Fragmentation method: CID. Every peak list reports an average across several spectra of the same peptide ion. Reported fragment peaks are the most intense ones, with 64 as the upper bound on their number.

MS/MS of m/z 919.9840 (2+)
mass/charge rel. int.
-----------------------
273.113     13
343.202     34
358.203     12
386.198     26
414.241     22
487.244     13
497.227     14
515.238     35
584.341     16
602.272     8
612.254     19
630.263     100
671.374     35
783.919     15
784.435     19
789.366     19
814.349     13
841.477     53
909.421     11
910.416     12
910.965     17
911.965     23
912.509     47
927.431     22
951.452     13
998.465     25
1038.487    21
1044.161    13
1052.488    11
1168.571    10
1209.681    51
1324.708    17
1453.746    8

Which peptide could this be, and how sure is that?
GSGALEDPSLAGLSGLAPAR
Match probability: 99%
Alternatives: none

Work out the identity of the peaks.
b7 = 630.263, y9 = 841.477, y13 = 1209.681, y10 = 912.509, y7 = 671.374, b6 = 515.238, y3 = 343.202, b5 = 386.198, b11 = 998.465, y4 = 414.241, b10 = 927.431, b7-H2O = 612.254, y14 = 1324.708, p-H2O++ = 910.965, y6 = 584.341, y16++ = 783.919, b6-H2O = 497.227, b4 = 273.113, a6 = 487.244, b9 = 814.349, a5 = 358.203, b10-H2O isotope = 910.416, b10-H2O = 909.421, b13 = 1168.571, y15 = 1453.746, a7 = 602.272

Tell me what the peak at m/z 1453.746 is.
m/z 1453.746 represents y15, namely the last 15 residues (EDPSLAGLSGLAPAR), charge 1+.

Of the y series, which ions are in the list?
y3, y4, y6, y7, y9, y10, y13, y14, y15 and y16.

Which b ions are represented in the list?
b4, b5, b6, b7, b9, b10, b11 and b13.